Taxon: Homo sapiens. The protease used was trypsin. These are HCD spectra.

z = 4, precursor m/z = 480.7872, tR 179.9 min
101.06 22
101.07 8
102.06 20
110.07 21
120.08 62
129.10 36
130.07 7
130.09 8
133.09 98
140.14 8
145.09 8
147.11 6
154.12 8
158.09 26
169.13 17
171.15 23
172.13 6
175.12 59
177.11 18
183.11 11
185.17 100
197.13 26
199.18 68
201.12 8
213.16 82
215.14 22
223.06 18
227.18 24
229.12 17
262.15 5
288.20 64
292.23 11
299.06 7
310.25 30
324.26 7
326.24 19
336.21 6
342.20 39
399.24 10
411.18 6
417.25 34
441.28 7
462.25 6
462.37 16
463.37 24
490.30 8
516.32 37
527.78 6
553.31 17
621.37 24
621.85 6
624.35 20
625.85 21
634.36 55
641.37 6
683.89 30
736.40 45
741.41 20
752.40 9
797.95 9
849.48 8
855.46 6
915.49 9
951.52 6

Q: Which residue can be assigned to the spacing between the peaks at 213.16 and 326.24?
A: A residue mass of 113.08, that of leucine or isoleucine (L/I), matches the observed gap of 113.08.

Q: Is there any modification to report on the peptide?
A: No.

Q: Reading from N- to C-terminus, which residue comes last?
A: Arginine [R].

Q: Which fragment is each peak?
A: 101.07 -> imm. Q; 102.06 -> imm. E; 158.09 -> y(1)-NH3; 175.12 -> y(1); 185.17 -> a(2); 213.16 -> b(2); 288.20 -> y(2); 326.24 -> b(3); 342.20 -> LLD internal; 399.24 -> y(3)-H2O; 417.25 -> y(3); 516.32 -> y(4); 527.78 -> y(9)-NH3^2; 553.31 -> PVRAE internal; 624.35 -> PVRAEA internal; 625.85 -> y(11)-NH3^2; 634.36 -> y(11)^2; 683.89 -> y(12)^2; 741.41 -> y(13)^2; 797.95 -> y(14)^2; 915.49 -> y(8)

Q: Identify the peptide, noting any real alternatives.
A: IVLLDVPVRAEAQVELR (99%)

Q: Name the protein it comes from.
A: Integrin alpha-IIb (ITGA2B, P08514), residues 766 to 782.

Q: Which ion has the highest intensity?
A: The ion a(2) gives the peak at m/z 185.17; it corresponds to the first 2 residues (IV), charge 1+, minus CO.